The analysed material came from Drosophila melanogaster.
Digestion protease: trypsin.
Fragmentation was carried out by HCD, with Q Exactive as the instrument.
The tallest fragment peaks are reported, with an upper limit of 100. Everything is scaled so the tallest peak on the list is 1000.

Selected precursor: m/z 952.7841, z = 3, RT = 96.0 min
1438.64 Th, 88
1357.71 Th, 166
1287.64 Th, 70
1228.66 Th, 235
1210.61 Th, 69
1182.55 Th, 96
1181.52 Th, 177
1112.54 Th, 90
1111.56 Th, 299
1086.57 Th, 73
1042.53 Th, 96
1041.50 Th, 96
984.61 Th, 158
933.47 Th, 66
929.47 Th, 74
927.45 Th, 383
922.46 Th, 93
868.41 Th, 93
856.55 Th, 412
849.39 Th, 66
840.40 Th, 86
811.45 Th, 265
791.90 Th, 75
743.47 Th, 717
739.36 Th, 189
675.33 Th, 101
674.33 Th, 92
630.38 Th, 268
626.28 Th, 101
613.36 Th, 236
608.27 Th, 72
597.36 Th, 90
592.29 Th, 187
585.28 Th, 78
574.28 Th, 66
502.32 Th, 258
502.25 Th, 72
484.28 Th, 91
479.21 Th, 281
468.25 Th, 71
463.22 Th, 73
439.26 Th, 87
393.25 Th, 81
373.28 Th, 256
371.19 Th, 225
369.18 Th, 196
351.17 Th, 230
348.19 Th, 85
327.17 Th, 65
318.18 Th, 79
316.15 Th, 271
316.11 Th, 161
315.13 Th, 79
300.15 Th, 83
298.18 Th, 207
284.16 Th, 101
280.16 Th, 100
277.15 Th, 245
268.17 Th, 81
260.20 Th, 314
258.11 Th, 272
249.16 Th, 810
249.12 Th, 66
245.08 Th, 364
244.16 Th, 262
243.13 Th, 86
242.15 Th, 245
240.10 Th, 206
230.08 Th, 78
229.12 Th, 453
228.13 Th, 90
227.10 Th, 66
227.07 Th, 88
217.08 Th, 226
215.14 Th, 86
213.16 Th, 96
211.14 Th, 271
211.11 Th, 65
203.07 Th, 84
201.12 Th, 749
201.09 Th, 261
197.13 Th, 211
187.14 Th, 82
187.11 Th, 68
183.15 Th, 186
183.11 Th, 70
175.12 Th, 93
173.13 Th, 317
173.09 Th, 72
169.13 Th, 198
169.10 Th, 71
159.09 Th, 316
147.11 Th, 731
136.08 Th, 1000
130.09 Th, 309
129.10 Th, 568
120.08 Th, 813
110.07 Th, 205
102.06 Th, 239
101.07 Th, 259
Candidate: YISDLFESDEDNAEDEQLLQELLK, 0.99
Formula: C124H190N28O49; Theoretical neutral mass: 2855.3236 Da; Precursor mass error: +2.4 ppm; Explained intensity: 49%; Bond coverage: 15 of 23; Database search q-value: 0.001; Precursor neutral mass: 2855.330 Da
Peak identities: imm Q = 101.07, imm E = 102.06, imm F = 120.08, y1-H2O = 129.10, y1-NH3 = 130.09, imm Y = 136.08, y1 = 147.11, y3^2 = 187.14, a2 = 249.16, y2 = 260.20, b2 = 277.15, internal NAE = 315.13, internal AED = 316.11, internal ISD = 316.15, internal EQL = 371.19, y3 = 373.28, internal SDLF = 463.22, b4 = 479.21, internal EQLL = 484.28, y4 = 502.32, b5-H2O = 574.28, b5 = 592.29, y5-NH3 = 613.36, y5 = 630.38, b6 = 739.36, y6 = 743.47, y7 = 856.55, b7 = 868.41, y8 = 984.61, y10 = 1228.66, y11 = 1357.71